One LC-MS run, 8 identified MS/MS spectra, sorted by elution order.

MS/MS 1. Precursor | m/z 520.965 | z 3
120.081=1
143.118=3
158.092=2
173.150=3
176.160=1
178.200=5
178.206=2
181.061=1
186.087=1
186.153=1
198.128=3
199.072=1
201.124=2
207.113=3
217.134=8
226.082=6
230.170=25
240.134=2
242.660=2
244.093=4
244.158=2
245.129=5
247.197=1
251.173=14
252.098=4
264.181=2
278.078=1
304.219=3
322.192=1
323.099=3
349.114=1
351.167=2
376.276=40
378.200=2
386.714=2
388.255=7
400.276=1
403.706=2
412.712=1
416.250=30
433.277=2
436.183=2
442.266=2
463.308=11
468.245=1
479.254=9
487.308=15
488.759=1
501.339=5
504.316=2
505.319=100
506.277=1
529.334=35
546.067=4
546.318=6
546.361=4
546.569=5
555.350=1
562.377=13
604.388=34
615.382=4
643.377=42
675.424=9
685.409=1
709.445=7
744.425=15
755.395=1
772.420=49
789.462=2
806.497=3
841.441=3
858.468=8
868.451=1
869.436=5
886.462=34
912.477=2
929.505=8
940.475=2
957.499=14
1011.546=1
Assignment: (tmt)-WLNENAVEK(tmt)
Estimated probability: 0.99
Measured neutral mass: 1559.873 Da
Fragment annotation:
- internal-NA-CO, 158.092
- internal-NA, 186.087
- internal-NE-H2O, 226.082
- cleaved tag, 230.170
- internal-NE, 244.093
- y2-H2O²⁺, 244.158
- y1, 376.276
- a1, 388.255
- b1, 416.250
- y2-H2O, 487.308
- a2, 501.339
- y2, 505.319
- b2, 529.334
- y3, 604.388
- a3, 615.382
- b3, 643.377
- y4, 675.424
- a4, 744.425
- b4-NH3, 755.395
- b4, 772.420
- y5, 789.462
- a5, 858.468
- b5-H2O, 868.451
- b5-NH3, 869.436
- b5, 886.462
- a6, 929.505
- b6-NH3, 940.475
- b6, 957.499

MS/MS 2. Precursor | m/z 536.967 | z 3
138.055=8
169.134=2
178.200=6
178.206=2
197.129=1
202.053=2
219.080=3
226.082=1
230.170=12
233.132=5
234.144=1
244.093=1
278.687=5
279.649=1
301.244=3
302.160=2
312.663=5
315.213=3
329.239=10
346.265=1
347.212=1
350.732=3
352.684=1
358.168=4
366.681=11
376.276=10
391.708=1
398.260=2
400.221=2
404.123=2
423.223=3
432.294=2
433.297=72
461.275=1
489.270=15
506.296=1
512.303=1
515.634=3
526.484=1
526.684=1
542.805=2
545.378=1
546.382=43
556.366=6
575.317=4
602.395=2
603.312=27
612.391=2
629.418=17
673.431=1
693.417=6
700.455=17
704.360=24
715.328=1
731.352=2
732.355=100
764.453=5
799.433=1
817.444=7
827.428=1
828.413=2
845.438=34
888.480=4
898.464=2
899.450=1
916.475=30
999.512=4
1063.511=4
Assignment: (tmt)-VC(cam)NELAM(ox)LGK(tmt)
Estimated probability: 0.99
Protein match: Vitamin D-binding protein (Gc, P21614); Taxon: Mus musculus; Measured neutral mass: 1607.879 Da
Fragment annotation:
- internal-AM(ox), 219.080
- internal-NE-H2O, 226.082
- cleaved tag, 230.170
- internal-NE, 244.093
- a1, 301.244
- y4-CH4SO²⁺, 315.213
- b1, 329.239
- y4²⁺, 347.212
- y1, 376.276
- internal-C(cam)NE, 404.123
- y2, 433.297
- a2, 461.275
- b2, 489.270
- precursor-CH4SO³⁺, 515.634
- y3, 546.382
- a3, 575.317
- b3, 603.312
- y4-CH4SO, 629.418
- y4, 693.417
- y5-CH4SO, 700.455
- a4, 704.360
- b4-NH3, 715.328
- b4, 732.355
- y5, 764.453
- a5, 817.444
- b5-H2O, 827.428
- b5-NH3, 828.413
- b5, 845.438
- a6, 888.480
- b6-H2O, 898.464
- b6-NH3, 899.450
- b6, 916.475
- b7-CH4SO, 999.512
- b7, 1063.511

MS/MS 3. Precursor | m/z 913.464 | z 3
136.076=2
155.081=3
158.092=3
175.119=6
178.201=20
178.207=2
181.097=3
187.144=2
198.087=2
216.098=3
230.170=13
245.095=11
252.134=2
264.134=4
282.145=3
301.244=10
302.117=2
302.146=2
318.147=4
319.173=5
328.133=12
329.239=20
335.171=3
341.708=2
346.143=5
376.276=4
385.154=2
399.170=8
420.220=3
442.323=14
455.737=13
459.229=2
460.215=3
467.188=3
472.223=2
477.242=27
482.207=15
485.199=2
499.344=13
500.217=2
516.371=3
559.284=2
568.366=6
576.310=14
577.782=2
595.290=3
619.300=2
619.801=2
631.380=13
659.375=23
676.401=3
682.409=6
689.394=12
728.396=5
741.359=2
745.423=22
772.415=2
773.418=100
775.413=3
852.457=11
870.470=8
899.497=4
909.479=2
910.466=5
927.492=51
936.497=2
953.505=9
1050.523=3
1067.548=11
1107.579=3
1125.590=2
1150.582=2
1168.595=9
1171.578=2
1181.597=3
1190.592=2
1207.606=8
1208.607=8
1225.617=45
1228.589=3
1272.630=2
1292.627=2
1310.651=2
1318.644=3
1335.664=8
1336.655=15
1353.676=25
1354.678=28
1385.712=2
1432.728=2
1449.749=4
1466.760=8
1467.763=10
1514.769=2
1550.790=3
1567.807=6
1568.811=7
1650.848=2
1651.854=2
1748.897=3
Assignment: (tmt)-VLGC(cam)NPGPM(ox)TLQGTNTYLVGTGSR
Estimated probability: 0.99
Protein match: Endoribonuclease LACTB2 (Lactb2, Q99KR3); Taxon: Mus musculus; Measured neutral mass: 2737.370 Da
Fragment annotation:
- imm. Y, 136.076
- internal-PG, 155.081
- y1-NH3, 158.092
- y1, 175.119
- internal-TN-H2O, 198.087
- internal-TN, 216.098
- cleaved tag, 230.170
- internal-PM(ox), 245.095
- internal-PGP, 252.134
- a1, 301.244
- internal-GPM(ox), 302.117
- y3-NH3, 302.146
- y3, 319.173
- internal-PM(ox)T-H2O, 328.133
- b1, 329.239
- internal-PM(ox)T, 346.143
- internal-PGPM(ox), 399.170
- y4, 420.220
- b2, 442.323
- y5-H2O, 459.229
- y5-NH3, 460.215
- y5, 477.242
- b3, 499.344
- internal-PGPM(ox)T, 500.217
- y6-NH3, 559.284
- y6, 576.310
- a4, 631.380
- b4, 659.375
- y7, 689.394
- a5, 745.423
- b5, 773.418
- y8, 852.457
- b6, 870.470
- a7, 899.497
- b7-H2O, 909.479
- b7-NH3, 910.466
- b7, 927.492
- y9, 953.505
- y10-NH3, 1050.523
- y10, 1067.548
- b9-CH4SO, 1107.579
- y11-H2O, 1150.582
- y11, 1168.595
- b9, 1171.578
- y12-H2O, 1207.606
- y12-H2O M+1, 1208.607
- y12, 1225.617
- b10, 1272.630
- y13-H2O, 1335.664
- y13-NH3, 1336.655
- y13, 1353.676
- y13 M+1, 1354.678
- b11, 1385.712
- y14, 1466.760
- y14 M+1, 1467.763
- y15-NH3, 1550.790
- y15, 1567.807
- y15 M+1, 1568.811
- y16-CH4SO, 1650.848
- y16-CH4SO M+1, 1651.854

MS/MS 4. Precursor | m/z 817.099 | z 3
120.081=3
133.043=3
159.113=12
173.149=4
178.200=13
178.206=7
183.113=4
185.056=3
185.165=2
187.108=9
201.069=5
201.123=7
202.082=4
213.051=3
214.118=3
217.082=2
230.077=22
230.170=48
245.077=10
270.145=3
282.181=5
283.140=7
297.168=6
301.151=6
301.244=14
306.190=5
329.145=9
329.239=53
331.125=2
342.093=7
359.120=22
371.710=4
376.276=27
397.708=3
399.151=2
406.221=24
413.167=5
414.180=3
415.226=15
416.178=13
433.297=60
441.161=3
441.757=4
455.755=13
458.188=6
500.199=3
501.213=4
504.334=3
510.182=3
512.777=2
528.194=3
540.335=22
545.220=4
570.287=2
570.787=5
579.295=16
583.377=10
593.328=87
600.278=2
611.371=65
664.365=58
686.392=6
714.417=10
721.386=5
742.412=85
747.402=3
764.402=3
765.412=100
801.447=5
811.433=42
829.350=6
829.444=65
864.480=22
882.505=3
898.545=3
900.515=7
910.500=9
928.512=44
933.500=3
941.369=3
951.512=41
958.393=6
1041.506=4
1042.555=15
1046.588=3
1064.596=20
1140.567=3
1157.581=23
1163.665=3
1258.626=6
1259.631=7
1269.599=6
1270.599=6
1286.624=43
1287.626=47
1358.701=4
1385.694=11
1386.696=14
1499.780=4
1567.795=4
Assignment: (tmt)-VPNAMSVNDEVLSVTAC(cam)GK(tmt)
Estimated probability: 0.99
Protein match: Murinoglobulin-1 (Mug1, P28665); Taxon: Mus musculus; Measured neutral mass: 2448.275 Da
Fragment annotation:
- imm. C(cam), 133.043
- internal-SV-CO, 159.113
- internal-LS-H2O, 183.113
- internal-SV, 187.108
- internal-LS, 201.123
- internal-ND-CO, 202.082
- internal-VN, 214.118
- internal-DE-CO, 217.082
- internal-ND, 230.077
- cleaved tag, 230.170
- internal-DE, 245.077
- internal-PNA, 283.140
- y3²⁺, 297.168
- internal-SVN, 301.151
- a1, 301.244
- internal-VND, 329.145
- b1, 329.239
- internal-NDE, 359.120
- y1, 376.276
- internal-PNAM, 414.180
- internal-SVND, 416.178
- y2, 433.297
- internal-VNDE, 458.188
- internal-PNAMS, 501.213
- b3, 540.335
- a4, 583.377
- y3, 593.328
- internal-PNAMSV, 600.278
- b4, 611.371
- y4, 664.365
- a5, 714.417
- b5, 742.412
- y5-H2O, 747.402
- y5, 765.412
- a6, 801.447
- b6, 829.444
- y6, 864.480
- a7, 900.515
- b7-H2O, 910.500
- b7, 928.512
- y7-H2O, 933.500
- y7, 951.512
- b8, 1042.555
- y8-H2O, 1046.588
- y8, 1064.596
- b9, 1157.581
- y9, 1163.665
- a10, 1258.626
- a10 M+1, 1259.631
- b10-NH3, 1269.599
- b10-NH3 M+1, 1270.599
- b10, 1286.624
- b10 M+1, 1287.626
- b11, 1385.694
- b11 M+1, 1386.696
- b13-H2O, 1567.795

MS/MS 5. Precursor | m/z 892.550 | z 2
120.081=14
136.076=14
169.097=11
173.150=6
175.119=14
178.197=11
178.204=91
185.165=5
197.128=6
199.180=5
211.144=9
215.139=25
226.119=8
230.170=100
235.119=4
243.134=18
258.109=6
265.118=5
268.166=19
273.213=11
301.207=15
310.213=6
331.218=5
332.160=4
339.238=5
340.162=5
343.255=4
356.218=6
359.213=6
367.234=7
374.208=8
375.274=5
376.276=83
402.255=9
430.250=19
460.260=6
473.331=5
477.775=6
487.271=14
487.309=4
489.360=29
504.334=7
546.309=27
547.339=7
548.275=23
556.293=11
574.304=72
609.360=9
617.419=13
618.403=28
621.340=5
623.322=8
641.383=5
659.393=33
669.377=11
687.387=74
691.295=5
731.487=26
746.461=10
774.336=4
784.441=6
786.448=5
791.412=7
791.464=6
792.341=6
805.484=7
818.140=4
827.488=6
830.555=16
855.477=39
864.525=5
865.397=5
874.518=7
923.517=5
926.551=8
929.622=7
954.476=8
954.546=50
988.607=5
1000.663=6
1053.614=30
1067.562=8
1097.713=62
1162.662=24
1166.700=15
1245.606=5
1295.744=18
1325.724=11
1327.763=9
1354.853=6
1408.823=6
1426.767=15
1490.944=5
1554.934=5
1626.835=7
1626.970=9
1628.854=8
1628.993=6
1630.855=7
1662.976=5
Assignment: (tmt)-AEGSLPAVVIEIK(tmt)
Estimated probability: 0.99
Protein match: Proton-coupled zinc antiporter SLC30A1 (Slc30a1, Q60738); Taxon: Mus musculus; Measured neutral mass: 1783.085 Da
Fragment annotation:
- internal-PA, 169.097
- internal-LP, 211.144
- internal-IE-CO, 215.139
- cleaved tag, 230.170
- internal-IE, 243.134
- internal-PAV, 268.166
- a1, 273.213
- b1, 301.207
- internal-IEI, 356.218
- internal-PAVV, 367.234
- y1, 376.276
- a2, 402.255
- b2, 430.250
- b3, 487.271
- y2, 489.360
- a4, 546.309
- b4-H2O, 556.293
- b4, 574.304
- internal-PAVVIE, 609.360
- y3, 618.403
- a5, 659.393
- b5-H2O, 669.377
- b5, 687.387
- y4, 731.487
- b6, 784.441
- a7, 827.488
- y5, 830.555
- b7, 855.477
- a8, 926.551
- y6, 929.622
- b8, 954.546
- y7, 1000.663
- b9, 1053.614
- y8, 1097.713
- b10, 1166.700
- b11, 1295.744
- y11, 1354.853
- b12, 1408.823

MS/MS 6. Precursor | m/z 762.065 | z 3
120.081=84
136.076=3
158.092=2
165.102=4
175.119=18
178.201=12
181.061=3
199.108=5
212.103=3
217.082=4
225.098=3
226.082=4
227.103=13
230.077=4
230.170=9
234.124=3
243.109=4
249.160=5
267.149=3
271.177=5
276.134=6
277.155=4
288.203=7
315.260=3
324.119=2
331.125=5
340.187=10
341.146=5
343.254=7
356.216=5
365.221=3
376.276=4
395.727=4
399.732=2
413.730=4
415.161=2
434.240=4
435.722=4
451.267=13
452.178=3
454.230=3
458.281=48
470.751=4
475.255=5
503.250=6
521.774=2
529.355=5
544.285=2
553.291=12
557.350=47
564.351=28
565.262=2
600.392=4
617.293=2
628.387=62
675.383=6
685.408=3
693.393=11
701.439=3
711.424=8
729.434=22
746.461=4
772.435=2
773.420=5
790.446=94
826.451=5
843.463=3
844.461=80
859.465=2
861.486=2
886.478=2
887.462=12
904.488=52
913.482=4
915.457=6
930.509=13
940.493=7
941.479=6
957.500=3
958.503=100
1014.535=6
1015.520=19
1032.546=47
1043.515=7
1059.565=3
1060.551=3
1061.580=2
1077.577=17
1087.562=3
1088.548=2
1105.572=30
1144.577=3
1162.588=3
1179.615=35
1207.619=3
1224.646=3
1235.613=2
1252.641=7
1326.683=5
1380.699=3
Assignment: (tmt)-LDVATDNFFQNPELYIR
Estimated probability: 0.99
Measured neutral mass: 2283.173 Da
Fragment annotation:
- imm. F, 120.081
- imm. Y, 136.076
- y1-NH3, 158.092
- y1, 175.119
- internal-PE-CO, 199.108
- internal-NP, 212.103
- internal-TD, 217.082
- internal-PE, 227.103
- internal-DN, 230.077
- cleaved tag, 230.170
- internal-QN, 243.109
- internal-LY-CO, 249.160
- y2-NH3, 271.177
- internal-FQ, 276.134
- internal-LY, 277.155
- y2, 288.203
- a1, 315.260
- internal-TDN, 331.125
- internal-PEL, 340.187
- internal-NPE, 341.146
- b1, 343.254
- y6²⁺, 395.727
- y3-NH3, 434.240
- y3, 451.267
- internal-NPEL, 454.230
- b2, 458.281
- internal-PELY, 503.250
- a3, 529.355
- b3, 557.350
- y4, 564.351
- a4, 600.392
- b4, 628.387
- y5-H2O, 675.383
- y5, 693.393
- a5, 701.439
- b5-H2O, 711.424
- b5, 729.434
- y6-H2O, 772.435
- y6-NH3, 773.420
- y6, 790.446
- b6-H2O, 826.451
- b6, 844.461
- y7-H2O, 886.478
- y7-NH3, 887.462
- y7, 904.488
- a7, 930.509
- b7-H2O, 940.493
- b7-NH3, 941.479
- b7, 958.503
- y8-H2O, 1014.535
- y8-NH3, 1015.520
- y8, 1032.546
- a8, 1077.577
- b8-H2O, 1087.562
- b8-NH3, 1088.548
- b8, 1105.572
- y9-NH3, 1162.588
- y9, 1179.615
- a9, 1224.646
- b9-NH3, 1235.613
- b9, 1252.641
- y10, 1326.683
- b10, 1380.699

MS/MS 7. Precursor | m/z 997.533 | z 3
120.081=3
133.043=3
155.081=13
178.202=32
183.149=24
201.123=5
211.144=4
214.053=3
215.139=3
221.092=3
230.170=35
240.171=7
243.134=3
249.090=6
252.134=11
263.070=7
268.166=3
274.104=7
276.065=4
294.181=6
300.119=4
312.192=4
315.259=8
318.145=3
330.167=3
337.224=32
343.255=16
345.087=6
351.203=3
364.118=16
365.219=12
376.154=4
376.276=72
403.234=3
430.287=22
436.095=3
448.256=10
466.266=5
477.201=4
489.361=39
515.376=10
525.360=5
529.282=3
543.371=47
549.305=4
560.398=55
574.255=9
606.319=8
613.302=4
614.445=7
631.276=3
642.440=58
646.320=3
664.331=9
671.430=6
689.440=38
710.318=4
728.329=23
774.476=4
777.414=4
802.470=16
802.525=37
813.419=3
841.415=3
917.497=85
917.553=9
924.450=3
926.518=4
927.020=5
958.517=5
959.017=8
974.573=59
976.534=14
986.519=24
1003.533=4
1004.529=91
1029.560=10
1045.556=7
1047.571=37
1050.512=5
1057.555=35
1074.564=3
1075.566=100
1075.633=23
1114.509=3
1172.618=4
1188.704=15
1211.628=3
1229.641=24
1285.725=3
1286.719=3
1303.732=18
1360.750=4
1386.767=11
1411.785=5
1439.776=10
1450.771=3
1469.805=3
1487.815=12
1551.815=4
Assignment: (tmt)-LSLVC(cam)DSAPGPITM(ox)DLTGDLEALK(tmt)
Estimated probability: 0.99
Protein match: Rho GDP-dissociation inhibitor 2 (Arhgdib, Q61599); Taxon: Mus musculus; Measured neutral mass: 2989.577 Da
Fragment annotation:
- imm. C(cam), 133.043
- internal-PG, 155.081
- internal-PI-CO, 183.149
- internal-SL, 201.123
- internal-PI, 211.144
- internal-IT, 215.139
- cleaved tag, 230.170
- internal-LE, 243.134
- internal-TM(ox), 249.090
- internal-PGP, 252.134
- internal-M(ox)D, 263.070
- internal-GPI, 268.166
- internal-DSA, 274.104
- internal-C(cam)D, 276.065
- internal-PIT-H2O, 294.181
- internal-PIT, 312.192
- a1, 315.259
- internal-DLT, 330.167
- b1, 343.255
- internal-TM(ox)D, 364.118
- internal-PGPI, 365.219
- internal-M(ox)DL, 376.154
- y1, 376.276
- b2, 430.287
- internal-PGPIT, 466.266
- internal-ITM(ox)D, 477.201
- y2, 489.361
- a3, 515.376
- b3-H2O, 525.360
- b3, 543.371
- y3, 560.398
- internal-PITM(ox)D, 574.255
- internal-PGPITM(ox), 613.302
- a4, 614.445
- b4, 642.440
- y4-H2O, 671.430
- y4, 689.440
- a5, 774.476
- b5, 802.470
- y5, 802.525
- b6, 917.497
- y6, 917.553
- y16-CH4SO²⁺, 926.518
- y16-CH4SO²⁺ M+1, 927.020
- y16²⁺, 958.517
- y16²⁺ M+1, 959.017
- y7, 974.573
- a7, 976.534
- b7-H2O, 986.519
- b7, 1004.529
- a8, 1047.571
- b8-H2O, 1057.555
- b8, 1075.566
- b9, 1172.618
- y9, 1188.704
- b10-H2O, 1211.628
- b10, 1229.641
- y10-H2O, 1285.725
- y10-H2O M+1, 1286.719
- y10, 1303.732
- y11-CH4SO, 1386.767
- a12, 1411.785
- b12, 1439.776
- y11, 1450.771
- y12-CH4SO, 1487.815
- y12, 1551.815

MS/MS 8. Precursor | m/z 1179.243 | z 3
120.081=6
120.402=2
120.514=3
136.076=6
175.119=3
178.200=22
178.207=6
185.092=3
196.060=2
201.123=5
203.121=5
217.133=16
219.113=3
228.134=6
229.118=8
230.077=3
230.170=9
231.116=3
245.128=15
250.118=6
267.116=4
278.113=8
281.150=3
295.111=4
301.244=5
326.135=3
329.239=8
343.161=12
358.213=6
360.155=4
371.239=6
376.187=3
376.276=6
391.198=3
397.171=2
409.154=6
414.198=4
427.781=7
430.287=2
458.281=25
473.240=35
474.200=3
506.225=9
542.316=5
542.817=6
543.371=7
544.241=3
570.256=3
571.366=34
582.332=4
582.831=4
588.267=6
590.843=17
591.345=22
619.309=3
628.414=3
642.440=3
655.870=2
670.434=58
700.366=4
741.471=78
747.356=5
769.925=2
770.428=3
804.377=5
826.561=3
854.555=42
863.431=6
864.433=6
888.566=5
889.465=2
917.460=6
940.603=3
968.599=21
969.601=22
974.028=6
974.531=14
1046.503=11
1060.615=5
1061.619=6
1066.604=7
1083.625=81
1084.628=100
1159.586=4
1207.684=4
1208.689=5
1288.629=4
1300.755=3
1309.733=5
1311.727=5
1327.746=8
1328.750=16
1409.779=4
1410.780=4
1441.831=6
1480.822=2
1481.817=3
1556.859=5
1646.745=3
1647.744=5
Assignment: (tmt)-ELC(cam)DGLELENEDVYM(ox)ATTFGDFIQLLVR
Estimated probability: 0.90
Protein match: Cytosolic 10-formyltetrahydrofolate dehydrogenase (Aldh1l1, Q8R0Y6); Taxon: Mus musculus; Measured neutral mass: 3534.707 Da
Fragment annotation:
- imm. F, 120.081
- imm. Y, 136.076
- y1, 175.119
- cleaved tag, 230.170
- y5, 628.414
- b4, 747.356
- b5, 804.377
- y7, 888.566
- a6, 889.465
- b6, 917.460
- b7, 1046.503
- y9, 1060.615
- y9 M+1, 1061.619
- b8, 1159.586
- y10, 1207.684
- y10 M+1, 1208.689
- b9, 1288.629
- y12, 1409.779
- y12 M+1, 1410.780
- y13, 1480.822
- y13 M+1, 1481.817
- b12, 1646.745
- b12 M+1, 1647.744

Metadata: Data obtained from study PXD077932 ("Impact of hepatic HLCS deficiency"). Sample origin: Mus musculus. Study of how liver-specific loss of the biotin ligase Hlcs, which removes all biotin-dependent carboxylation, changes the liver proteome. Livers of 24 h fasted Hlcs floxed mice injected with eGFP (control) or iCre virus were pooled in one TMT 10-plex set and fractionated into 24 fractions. The sample: run type: fraction series; material: liver; genotype: Hlcs floxed; time: 24 h fasted; tmt mix: eGFP-injected control and iCre-injected Hlcs liver knockout; fraction: 6. Protease used: trypsin. Data were collected with HCD fragmentation on Orbitrap Fusion Lumos.